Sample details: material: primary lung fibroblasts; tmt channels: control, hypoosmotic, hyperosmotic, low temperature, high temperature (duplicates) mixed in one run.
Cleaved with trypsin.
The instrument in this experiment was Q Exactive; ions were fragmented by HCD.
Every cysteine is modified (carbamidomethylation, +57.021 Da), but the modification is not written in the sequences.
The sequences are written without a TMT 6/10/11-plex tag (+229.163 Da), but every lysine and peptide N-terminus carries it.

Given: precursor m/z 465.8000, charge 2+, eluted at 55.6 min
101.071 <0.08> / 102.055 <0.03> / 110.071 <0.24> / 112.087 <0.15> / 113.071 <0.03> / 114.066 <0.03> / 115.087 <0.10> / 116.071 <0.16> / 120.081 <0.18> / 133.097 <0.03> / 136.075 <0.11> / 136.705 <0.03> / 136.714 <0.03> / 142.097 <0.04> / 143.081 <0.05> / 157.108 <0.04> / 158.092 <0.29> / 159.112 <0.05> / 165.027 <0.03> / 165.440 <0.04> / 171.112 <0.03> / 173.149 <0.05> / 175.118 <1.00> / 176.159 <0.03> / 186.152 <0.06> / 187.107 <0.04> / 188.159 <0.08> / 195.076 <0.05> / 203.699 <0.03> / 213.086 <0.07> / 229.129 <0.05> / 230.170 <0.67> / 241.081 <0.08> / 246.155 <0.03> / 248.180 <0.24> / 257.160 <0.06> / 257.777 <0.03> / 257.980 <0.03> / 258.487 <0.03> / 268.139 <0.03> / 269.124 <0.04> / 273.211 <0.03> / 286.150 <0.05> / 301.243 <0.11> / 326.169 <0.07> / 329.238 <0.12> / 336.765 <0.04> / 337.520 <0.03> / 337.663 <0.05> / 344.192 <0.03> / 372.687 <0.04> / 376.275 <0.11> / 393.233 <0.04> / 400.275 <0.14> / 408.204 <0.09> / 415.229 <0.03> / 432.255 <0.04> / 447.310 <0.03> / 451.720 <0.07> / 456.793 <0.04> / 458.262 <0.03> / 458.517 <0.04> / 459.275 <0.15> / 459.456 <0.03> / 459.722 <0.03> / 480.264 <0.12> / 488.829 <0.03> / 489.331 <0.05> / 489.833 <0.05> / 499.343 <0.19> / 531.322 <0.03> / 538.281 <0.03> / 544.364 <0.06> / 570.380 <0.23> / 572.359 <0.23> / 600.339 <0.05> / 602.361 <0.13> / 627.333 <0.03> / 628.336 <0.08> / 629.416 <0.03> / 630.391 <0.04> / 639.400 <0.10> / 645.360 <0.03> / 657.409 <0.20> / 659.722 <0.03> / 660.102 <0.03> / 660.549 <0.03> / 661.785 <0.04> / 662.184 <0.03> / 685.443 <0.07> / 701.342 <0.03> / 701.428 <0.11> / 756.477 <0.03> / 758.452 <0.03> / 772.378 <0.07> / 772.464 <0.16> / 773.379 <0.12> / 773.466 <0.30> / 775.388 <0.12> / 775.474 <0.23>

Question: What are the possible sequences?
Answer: VAVASVR
Confidence in the match: 95%

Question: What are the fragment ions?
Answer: 175.12 = y1; 230.17 = intact tag; 158.09 = y1-NH3; 570.38 = b4; 657.41 = b5; 499.34 = b3; 112.09 = immonium R-NH3; 400.28 = b2; 602.36 = y6; 329.24 = b1; 301.24 = a1; 639.40 = b5-H2O; 257.16 = y2-NH3; 157.11 = y1-H2O; 432.26 = y4; 456.79 = precursor-H2O(2+); 531.32 = y5; 344.19 = y3-NH3; 415.23 = y4-NH3; 756.48 = b6; 629.42 = a5

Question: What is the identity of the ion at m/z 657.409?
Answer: That's b5 at m/z 657.409, in other words the first 5 residues (VAVAS), charge 1+.

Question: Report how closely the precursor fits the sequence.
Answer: Calculation gives m/z 465.8003, hence an error of -0.7 ppm.

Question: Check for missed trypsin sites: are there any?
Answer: Count: 0.